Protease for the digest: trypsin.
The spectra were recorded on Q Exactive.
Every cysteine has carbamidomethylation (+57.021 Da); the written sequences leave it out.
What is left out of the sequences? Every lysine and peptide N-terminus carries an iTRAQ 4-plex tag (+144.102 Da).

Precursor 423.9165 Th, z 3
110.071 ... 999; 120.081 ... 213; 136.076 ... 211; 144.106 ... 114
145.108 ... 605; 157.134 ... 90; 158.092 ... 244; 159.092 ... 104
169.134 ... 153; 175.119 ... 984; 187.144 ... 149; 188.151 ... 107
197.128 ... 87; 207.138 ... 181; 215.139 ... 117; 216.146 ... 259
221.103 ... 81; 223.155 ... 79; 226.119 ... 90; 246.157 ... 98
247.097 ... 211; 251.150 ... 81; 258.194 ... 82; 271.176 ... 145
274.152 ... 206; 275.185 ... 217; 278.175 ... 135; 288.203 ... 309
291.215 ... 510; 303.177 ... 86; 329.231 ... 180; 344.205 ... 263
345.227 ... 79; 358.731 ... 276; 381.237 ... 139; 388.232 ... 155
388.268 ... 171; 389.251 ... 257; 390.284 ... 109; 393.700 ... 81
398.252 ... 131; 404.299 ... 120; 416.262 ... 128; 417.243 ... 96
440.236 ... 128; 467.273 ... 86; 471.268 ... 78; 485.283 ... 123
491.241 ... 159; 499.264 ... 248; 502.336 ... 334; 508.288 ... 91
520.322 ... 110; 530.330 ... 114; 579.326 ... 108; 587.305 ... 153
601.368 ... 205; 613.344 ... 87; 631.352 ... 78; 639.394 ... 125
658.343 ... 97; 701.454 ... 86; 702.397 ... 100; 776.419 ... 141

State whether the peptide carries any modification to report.
No modification to report.

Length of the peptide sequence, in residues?
Number of residues: 10.

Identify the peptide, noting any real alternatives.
{"AISSQHLTLR": "99%"}

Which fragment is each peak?
110.071 [imm(H)]; 145.108 [intact tag]; 158.092 [y1-NH3]; 175.119 [y1]; 187.144 [internal LT-CO]; 188.151 [a1]; 197.128 [internal LT-H2O]; 215.139 [internal LT]; 216.146 [b1]; 223.155 [internal HL-CO]; 251.150 [internal HL]; 271.176 [y2-NH3]; 288.203 [y2]; 329.231 [b2]; 388.268 [a3]; 389.251 [y3]; 398.252 [b3-H2O]; 416.262 [b3]; 485.283 [b4-H2O]; 502.336 [y4]; 613.344 [b5-H2O]; 631.352 [b5]; 639.394 [y5]

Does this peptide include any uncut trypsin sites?
Zero.